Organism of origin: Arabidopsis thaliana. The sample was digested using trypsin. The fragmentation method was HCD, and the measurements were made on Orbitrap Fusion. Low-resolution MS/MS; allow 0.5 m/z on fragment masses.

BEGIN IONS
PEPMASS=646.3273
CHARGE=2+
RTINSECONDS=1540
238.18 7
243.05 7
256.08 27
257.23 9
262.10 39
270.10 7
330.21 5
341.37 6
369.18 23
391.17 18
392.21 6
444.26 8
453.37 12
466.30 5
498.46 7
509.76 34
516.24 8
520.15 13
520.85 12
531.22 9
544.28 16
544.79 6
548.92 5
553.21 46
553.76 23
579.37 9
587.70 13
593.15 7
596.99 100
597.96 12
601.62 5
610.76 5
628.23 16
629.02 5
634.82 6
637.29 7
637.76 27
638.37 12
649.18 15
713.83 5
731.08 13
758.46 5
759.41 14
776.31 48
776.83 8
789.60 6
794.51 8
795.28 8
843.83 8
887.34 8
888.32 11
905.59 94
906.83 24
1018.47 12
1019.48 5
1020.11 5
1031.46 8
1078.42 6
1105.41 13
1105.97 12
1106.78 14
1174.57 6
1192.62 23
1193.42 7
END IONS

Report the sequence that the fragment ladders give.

The precursor at m/z 646.3273, charge 2+, has a neutral mass of 1290.640 Da.

From a start of water plus a proton (19.018), the y ions read from the C-terminal end:
y2 262.10: +243.08 = a mass that would fit D + K/Q, or E + N, or G + W, or R + S
y3 391.17: +129.07 = E
y4 520.15: +128.98 = E
y6 776.31: +256.16 = possibly K/Q + K/Q
y7 905.59: +129.28 = E
y8 1018.47: +112.88 = L/I
y9 1105.41: +86.94 = S
y10 1192.62: +87.21 = S
MH+ exceeds the last y ion by 99.03, corresponding to V

From these steps alone: VSSLE{256.16}EE{243.08}. Each L may be isoleucine.

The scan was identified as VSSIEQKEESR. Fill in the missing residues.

Gap 256.16 -> QK (256.154)
Gap 243.08 -> SR (243.133)
The peptide's calculated mass is 1290.642 Da.

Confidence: 0.99
Peak assignments: y10(2+) (596.99) | y7 (905.59) | y6 (776.31) | y9(2+) (553.21) | y2 (262.10) | y8(2+) (509.76) | b3-H2O (256.08) | y10 (1192.62) | b4-H2O (369.18) | y3 (391.17) | y9-H2O(2+) (544.28) | y6-NH3 (759.41) | y9 (1105.41) | y10-H2O(2+) (587.70) | y4 (520.15) | y7(2+) (453.37) | y8 (1018.47) | y7-NH3 (888.32) | b5 (516.24) | y7-H2O (887.34) | y10 isotope (1193.42) | parent-H2O(2+) (637.29) | y10-H2O (1174.57) | y3 isotope (392.21) | y6-H2O (758.46) | y8 isotope (1019.48)